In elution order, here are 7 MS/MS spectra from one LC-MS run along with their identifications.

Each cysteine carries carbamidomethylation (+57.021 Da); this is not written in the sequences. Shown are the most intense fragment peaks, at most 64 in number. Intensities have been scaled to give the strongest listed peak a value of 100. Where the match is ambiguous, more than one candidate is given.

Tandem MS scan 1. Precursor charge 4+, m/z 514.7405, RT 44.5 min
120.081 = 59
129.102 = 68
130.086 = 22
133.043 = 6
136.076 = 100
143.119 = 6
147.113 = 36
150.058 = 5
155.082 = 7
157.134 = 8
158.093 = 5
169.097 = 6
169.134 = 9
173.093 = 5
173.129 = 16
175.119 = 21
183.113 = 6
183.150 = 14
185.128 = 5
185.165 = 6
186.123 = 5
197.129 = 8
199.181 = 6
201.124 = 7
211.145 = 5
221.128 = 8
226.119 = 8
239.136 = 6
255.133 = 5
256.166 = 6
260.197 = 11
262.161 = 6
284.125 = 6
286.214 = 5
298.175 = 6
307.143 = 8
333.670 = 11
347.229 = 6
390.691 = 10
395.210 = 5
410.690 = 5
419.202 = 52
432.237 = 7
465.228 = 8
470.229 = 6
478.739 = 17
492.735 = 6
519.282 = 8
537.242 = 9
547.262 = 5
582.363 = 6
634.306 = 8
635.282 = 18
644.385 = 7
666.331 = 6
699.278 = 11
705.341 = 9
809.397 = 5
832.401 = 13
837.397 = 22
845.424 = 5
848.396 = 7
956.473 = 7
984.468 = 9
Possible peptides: {"RTHGVDNGFYPLGSCTM[Oxidation]K": "90%"}
Labelled peaks: y_1 = 147.113 | y_6 = 699.278 | b_6 = 666.331 | b_6²⁺ = 333.670 | b_7²⁺ = 390.691 | b_8 = 837.397 | b_8²⁺ = 419.202 | b_9 = 984.468 | b_9²⁺ = 492.735 | y_1-H2O = 129.102 | y_1-NH3 = 130.086 | y_6-CH4SO = 635.282 | y_8-CH4SO = 845.424 | b_8-NH3²⁺ = 410.690 | a_8 = 809.397 | a_9 = 956.473 | PL-CO internal = 183.150 | PL internal = 211.145 | F immonium = 120.081 | C(cam) immonium = 133.043 | Y immonium = 136.076

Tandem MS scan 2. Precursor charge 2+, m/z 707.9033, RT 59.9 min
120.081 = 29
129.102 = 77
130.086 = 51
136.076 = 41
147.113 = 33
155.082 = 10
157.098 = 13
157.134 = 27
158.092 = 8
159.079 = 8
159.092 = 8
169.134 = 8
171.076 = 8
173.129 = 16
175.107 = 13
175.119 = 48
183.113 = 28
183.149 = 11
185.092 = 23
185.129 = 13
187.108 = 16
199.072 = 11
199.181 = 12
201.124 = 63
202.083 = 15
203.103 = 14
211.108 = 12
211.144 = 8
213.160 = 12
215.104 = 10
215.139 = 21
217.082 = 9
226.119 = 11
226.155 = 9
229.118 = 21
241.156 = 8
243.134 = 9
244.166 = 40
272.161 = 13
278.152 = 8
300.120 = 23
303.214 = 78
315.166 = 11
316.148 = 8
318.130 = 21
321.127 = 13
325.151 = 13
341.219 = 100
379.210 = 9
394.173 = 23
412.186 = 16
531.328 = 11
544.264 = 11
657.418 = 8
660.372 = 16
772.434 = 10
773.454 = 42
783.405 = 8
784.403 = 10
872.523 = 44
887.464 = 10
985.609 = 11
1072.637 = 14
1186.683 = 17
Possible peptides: {"EVNSLVLELDKR": "99%"}
Labelled peaks: y_1 = 175.119 | y_2 = 303.214 | y_4 = 531.328 | y_5 = 660.372 | y_6 = 773.454 | y_7 = 872.523 | y_8 = 985.609 | y_9 = 1072.637 | y_10 = 1186.683 | b_2 = 229.118 | y_1-NH3 = 158.092 | b_2-H2O = 211.108 | b_3-H2O = 325.151 | b_4-H2O = 412.186 | a_2 = 201.124 | a_3 = 315.166

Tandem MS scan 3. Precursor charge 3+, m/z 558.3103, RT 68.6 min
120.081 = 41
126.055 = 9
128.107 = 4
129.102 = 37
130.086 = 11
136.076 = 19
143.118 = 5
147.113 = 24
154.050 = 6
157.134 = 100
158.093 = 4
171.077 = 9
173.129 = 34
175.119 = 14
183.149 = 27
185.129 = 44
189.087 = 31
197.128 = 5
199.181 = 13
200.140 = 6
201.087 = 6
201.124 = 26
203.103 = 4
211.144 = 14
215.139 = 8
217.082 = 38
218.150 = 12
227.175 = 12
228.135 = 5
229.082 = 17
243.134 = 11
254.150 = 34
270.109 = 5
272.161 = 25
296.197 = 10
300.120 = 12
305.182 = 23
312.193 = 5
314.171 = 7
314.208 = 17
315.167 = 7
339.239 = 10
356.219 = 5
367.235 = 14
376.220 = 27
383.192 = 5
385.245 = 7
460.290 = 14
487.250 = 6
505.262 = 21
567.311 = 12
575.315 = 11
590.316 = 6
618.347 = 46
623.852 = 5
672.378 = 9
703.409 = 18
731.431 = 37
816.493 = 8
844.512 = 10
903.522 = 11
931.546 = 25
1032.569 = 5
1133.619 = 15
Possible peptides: {"SELPLTESLKDTIAR": "99%"}
Labelled peaks: y_1 = 175.119 | y_4 = 460.290 | y_5 = 575.315 | y_6 = 703.409 | y_7 = 816.493 | y_8 = 903.522 | y_9 = 1032.569 | y_10 = 1133.619 | y_10²⁺ = 567.311 | y_11²⁺ = 623.852 | y_12²⁺ = 672.378 | b_2 = 217.082 | y_1-NH3 = 158.093 | a_2 = 189.087
Probable co-eluting peptide: ALSLILEASAK, charge 2, m/z 558.34; its peaks: y_1 = 147.113 | b_2 = 185.129 | y_2 = 218.150 | b_3 = 272.161 | y_3 = 305.182 | y_4 = 376.220 | b_4 = 385.245 | y_5 = 505.262 | y_6 = 618.347 | y_7 = 731.431 | y_8 = 844.512 | y_9 = 931.546

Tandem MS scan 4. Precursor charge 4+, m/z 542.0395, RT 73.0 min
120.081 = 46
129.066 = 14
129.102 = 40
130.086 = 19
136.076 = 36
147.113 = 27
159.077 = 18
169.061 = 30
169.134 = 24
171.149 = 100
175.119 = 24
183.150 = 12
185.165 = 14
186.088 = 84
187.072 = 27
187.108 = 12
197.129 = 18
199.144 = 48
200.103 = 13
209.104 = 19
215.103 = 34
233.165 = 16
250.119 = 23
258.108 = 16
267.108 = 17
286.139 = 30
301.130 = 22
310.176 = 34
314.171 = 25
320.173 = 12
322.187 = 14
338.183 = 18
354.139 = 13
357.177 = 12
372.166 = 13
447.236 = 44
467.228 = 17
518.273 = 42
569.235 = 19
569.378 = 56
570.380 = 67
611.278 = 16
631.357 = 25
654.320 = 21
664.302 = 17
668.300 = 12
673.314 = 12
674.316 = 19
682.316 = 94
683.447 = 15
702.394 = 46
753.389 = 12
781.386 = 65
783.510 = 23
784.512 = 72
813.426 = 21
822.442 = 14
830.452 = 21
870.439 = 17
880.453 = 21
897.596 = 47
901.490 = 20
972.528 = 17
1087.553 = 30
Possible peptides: {"LSHESGAVVVVDAAQAIAHYK": "99%"}
Labelled peaks: y_1 = 147.113 | y_2 = 310.176 | y_3 = 447.236 | y_4 = 518.273 | y_5 = 631.357 | y_6 = 702.394 | y_7 = 830.452 | y_8 = 901.490 | y_9 = 972.528 | y_10 = 1087.553 | b_3 = 338.183 | b_4 = 467.228 | b_6 = 611.278 | b_7 = 682.316 | b_8 = 781.386 | b_9 = 880.453 | y_1-H2O = 129.102 | y_1-NH3 = 130.086 | y_7-NH3 = 813.426 | b_3-H2O = 320.173 | b_7-H2O = 664.302 | a_7 = 654.320 | a_8 = 753.389 | DAA internal = 258.108 | VDA internal = 286.139 | VVD internal = 314.171 | IAH internal = 322.187 | SHE internal = 354.139 | VDAA internal = 357.177 | AHY internal = 372.166 | Y immonium = 136.076

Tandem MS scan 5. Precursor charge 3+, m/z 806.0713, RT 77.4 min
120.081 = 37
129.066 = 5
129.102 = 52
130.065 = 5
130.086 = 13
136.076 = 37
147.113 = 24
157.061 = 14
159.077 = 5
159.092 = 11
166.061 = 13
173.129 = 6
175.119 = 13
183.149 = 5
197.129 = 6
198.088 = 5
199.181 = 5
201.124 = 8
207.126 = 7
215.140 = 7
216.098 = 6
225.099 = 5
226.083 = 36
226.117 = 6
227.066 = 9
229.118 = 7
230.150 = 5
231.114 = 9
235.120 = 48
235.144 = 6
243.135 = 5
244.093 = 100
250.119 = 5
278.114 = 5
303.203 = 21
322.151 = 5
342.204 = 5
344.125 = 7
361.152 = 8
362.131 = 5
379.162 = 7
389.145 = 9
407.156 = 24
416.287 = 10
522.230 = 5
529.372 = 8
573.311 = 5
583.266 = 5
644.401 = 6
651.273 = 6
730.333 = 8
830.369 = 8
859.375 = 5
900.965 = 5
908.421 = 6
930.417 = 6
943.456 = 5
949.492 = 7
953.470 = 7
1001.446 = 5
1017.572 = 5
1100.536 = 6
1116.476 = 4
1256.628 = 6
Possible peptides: {"[Acetyl]-SNYIPHSAEETKEMLDLIGVK": "90%"}
Labelled peaks: y_1 = 147.113 | y_3 = 303.203 | y_4 = 416.287 | y_5 = 529.372 | y_6 = 644.401 | y_9 = 1017.572 | b_2 = 244.093 | b_3 = 407.156 | b_14²⁺ = 830.369 | y_1-H2O = 129.102 | y_1-NH3 = 130.086 | b_2-H2O = 226.083 | b_2-NH3 = 227.066 | b_3-H2O = 389.145 | a_2 = 216.098 | a_3 = 379.162 | SA internal = 159.077 | LD-CO internal = 201.124 | PH-CO internal = 207.126 | HS internal = 225.099 | LD internal = 229.118 | TK internal = 230.150 | PH internal = 235.120 | NY-CO internal = 250.119 | NY internal = 278.114 | PHS internal = 322.151 | LDL internal = 342.204 | PHSAE internal = 522.230 | PHSAEE internal = 651.273 | Y immonium = 136.076

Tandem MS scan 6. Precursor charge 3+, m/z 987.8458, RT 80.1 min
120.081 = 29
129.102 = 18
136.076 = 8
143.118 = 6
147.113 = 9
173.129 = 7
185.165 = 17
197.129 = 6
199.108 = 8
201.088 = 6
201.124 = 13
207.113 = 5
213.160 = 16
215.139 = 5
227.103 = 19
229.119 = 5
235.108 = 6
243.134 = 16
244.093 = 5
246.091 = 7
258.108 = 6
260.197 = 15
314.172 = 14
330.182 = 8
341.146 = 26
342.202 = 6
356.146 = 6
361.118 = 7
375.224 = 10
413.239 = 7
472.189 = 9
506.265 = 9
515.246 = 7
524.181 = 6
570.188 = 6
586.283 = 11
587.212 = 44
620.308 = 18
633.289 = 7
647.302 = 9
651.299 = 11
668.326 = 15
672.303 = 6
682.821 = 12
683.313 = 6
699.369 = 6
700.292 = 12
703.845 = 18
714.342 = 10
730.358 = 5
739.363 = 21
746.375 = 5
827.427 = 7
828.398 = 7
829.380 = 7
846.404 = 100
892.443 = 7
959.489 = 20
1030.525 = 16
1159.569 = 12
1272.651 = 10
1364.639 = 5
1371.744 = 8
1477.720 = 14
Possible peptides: {"ISFSTDIQKAEDAAIVIEALPENMDLK": "99%"}
Labelled peaks: y_1 = 147.113 | y_2 = 260.197 | y_3 = 375.224 | y_4 = 506.265 | y_5 = 620.308 | y_7 = 846.404 | y_8 = 959.489 | y_9 = 1030.525 | y_10 = 1159.569 | y_11 = 1272.651 | b_2 = 201.124 | b_6 = 651.299 | b_8 = 892.443 | b_12²⁺ = 668.326 | b_13²⁺ = 703.845 | b_14 = 1477.720 | b_14²⁺ = 739.363 | y_1-H2O = 129.102 | y_7-H2O = 828.398 | y_7-NH3 = 829.380 | b_3-H2O = 330.182 | b_6-H2O = 633.289 | b_7-H2O = 746.375 | b_14-H2O²⁺ = 730.358 | a_2 = 173.129 | IV-CO internal = 185.165 | PE-CO internal = 199.108 | AE internal = 201.088 | SF-CO internal = 207.113 | IV internal = 213.160 | IE-CO internal = 215.139 | PE internal = 227.103 | DI internal = 229.119 | SF internal = 235.108 | IE internal = 243.134 | EN internal = 244.093 | NM internal = 246.091 | DAA internal = 258.108 | IEA internal = 314.172 | PEN internal = 341.146 | VIE internal = 342.202 | NMD internal = 361.118 | VIEA internal = 413.239 | PENM internal = 472.189 | PENMD internal = 587.212 | F immonium = 120.081

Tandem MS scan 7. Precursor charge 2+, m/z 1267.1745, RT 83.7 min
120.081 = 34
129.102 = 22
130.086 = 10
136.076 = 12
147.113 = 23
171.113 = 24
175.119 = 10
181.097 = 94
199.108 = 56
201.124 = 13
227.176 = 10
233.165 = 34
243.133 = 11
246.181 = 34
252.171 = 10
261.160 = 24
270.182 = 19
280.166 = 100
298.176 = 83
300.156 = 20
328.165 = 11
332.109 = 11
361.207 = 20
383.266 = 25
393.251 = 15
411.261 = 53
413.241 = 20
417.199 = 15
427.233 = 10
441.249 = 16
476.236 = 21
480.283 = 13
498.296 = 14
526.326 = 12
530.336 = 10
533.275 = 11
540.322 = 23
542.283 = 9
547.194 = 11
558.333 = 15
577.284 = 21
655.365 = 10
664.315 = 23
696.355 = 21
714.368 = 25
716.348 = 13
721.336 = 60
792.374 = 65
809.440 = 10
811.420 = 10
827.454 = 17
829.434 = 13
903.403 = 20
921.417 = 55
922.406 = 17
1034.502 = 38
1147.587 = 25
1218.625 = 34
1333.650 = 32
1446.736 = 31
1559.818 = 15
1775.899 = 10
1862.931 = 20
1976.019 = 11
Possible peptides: {"LFPTVLSSEILDALIEAGSTDDVK": "99%"}
Labelled peaks: y_1 = 147.113 | y_2 = 246.181 | y_3 = 361.207 | y_4 = 476.236 | y_5 = 577.284 | y_6 = 664.315 | y_7 = 721.336 | y_8 = 792.374 | y_9 = 921.417 | y_10 = 1034.502 | y_11 = 1147.587 | y_12 = 1218.625 | y_13 = 1333.650 | y_14 = 1446.736 | y_15 = 1559.818 | y_17 = 1775.899 | y_18 = 1862.931 | y_19 = 1976.019 | b_2 = 261.160 | b_5 = 558.333 | y_1-H2O = 129.102 | y_1-NH3 = 130.086 | y_9-H2O = 903.403 | b_4-H2O = 441.249 | b_5-H2O = 540.322 | a_2 = 233.165 | a_5 = 530.336 | PT-CO internal = 171.113 | PT-H2O internal = 181.097 | PT internal = 199.108 | TV internal = 201.124 | IL internal = 227.176 | EI internal = 243.133 | PTV-H2O internal = 280.166 | PTV internal = 298.176 | LDA internal = 300.156 | TDD internal = 332.109 | PTVL internal = 411.261 | ILDA internal = 413.241 | LSSE internal = 417.199 | PTVLS internal = 498.296 | F immonium = 120.081

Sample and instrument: The sample originates from Treponema denticola ATCC 35405. Sample conditions: strain: ATCC 35405. The enzyme used for digestion was trypsin. Instrument and fragmentation method: Q Exactive, HCD.